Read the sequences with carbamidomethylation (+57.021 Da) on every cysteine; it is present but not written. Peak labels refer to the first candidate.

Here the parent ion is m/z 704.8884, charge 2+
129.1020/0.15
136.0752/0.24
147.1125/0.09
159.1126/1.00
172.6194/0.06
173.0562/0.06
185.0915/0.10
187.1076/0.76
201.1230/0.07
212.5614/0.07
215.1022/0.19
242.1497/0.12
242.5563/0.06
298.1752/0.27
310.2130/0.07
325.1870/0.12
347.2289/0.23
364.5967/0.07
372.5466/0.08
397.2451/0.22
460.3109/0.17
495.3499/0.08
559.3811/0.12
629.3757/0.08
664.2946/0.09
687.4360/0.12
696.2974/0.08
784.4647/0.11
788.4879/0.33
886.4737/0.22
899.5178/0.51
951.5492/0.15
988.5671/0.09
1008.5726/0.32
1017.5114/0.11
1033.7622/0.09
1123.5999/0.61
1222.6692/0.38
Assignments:
159.1126: a_2
187.1076: b_2
1123.5999: y_10
1222.6692: y_11
788.4879: y_7
1008.5726: y_9
136.0752: Imm-Y
347.2289: y_3
215.1022: VD internal
460.3109: y_4
129.1020: y_1-H2O
951.5492: y_8
687.4360: y_6
559.3811: y_5
147.1125: y_1
201.1230: LS internal
173.0562: DG internal
Candidates, best first:
1. SVVDGYTQVLSLK	very strong, 99%
PTMs: none | Molecular formula: C63H105N15O21 | Mass error: +0.9 ppm | Matched intensity: 65% | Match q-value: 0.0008 | Protein: Chitinase ChiA (chiA, A5FB63) | Residues: 775-787 | Neutral mass: 1407.762 Da | Cleavage: one end was not made by the enzyme | Order not fixed by the main ion series: S1-V2, S11-L12

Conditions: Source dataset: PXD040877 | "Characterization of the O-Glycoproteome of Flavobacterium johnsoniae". The sample comes from Flavobacterium johnsoniae UW101. Sample details: strain: UW101; extract: SDS-PAGE gel bands, trypsin digest. The peptides result from digestion with trypsin. Instrument used: Orbitrap Fusion Lumos.